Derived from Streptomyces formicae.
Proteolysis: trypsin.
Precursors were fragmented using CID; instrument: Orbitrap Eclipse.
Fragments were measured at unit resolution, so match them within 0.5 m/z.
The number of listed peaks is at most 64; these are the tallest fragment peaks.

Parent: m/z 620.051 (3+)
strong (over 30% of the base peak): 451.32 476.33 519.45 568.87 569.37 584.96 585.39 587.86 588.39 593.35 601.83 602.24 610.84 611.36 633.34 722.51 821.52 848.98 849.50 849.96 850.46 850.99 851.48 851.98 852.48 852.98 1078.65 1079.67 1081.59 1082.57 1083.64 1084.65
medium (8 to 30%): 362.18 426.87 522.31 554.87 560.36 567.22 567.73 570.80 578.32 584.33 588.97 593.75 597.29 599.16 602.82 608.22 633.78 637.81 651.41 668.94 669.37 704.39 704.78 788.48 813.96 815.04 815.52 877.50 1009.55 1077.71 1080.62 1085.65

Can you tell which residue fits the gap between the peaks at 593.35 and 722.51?
gap=129.16; residue=glutamate (E); residue mass=129.04

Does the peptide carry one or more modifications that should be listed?
Yes. The peptide carries the following: a TMTpro tag on the N-terminus, a TMTpro tag on K1 and a TMTpro tag on K8.

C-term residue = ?
Residue: lysine (K).

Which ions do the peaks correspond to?
y4^2+ at 362.18 | y1 at 451.32 | b3^2+ at 519.45 | y2 at 522.31 | b4^2+ at 568.87 | y3 at 593.35 | b5^2+ at 633.34 | b6^2+ at 669.37 | b7^2+ at 704.78 | y4 at 722.51 | y5 at 821.52 | a3 at 1009.55

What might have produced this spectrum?
[TMTpro]-K[TMTpro]YHVEAAK[TMTpro]
Probability: 99%

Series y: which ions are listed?
y1, y2, y3, y4 and y5.

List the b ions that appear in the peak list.
b3, b4, b5, b6 and b7.

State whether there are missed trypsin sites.
1 left uncut: after K1.